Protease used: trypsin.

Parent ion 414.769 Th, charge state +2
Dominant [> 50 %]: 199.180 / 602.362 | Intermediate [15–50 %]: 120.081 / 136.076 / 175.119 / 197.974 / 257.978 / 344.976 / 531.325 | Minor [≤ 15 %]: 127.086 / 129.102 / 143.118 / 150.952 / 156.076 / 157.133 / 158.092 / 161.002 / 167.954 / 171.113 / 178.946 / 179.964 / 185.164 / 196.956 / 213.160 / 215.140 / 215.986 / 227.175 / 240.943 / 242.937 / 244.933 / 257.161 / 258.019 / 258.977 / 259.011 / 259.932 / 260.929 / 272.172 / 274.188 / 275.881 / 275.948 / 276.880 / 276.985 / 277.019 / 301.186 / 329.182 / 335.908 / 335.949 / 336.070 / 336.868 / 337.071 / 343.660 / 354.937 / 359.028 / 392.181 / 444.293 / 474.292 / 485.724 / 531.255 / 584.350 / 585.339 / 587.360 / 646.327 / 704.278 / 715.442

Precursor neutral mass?
827.523 Da, which is the difference m/z − 1.00728 multiplied by 2.

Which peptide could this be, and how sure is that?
{"LIASGIVR": "secure"}

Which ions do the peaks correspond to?
143.118: internal GI-28, 158.092: y1-17, 171.113: internal GI, 175.119: y1, 185.164: internal IV-28, 199.180: a2, 213.160: internal IV, 227.175: b2, 257.161: y2-17, 274.188: y2, 329.182: internal IASG, 444.293: y4, 531.325: y5, 584.350: y6-18, 585.339: y6-17, 602.362: y6, 715.442: y7

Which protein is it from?
glutamine--tRNA ligase (PTSG_02371, F2U204, Salpingoeca rosetta), residues 504 to 511.

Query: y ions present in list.
y1, y2, y4, y5, y6 and y7.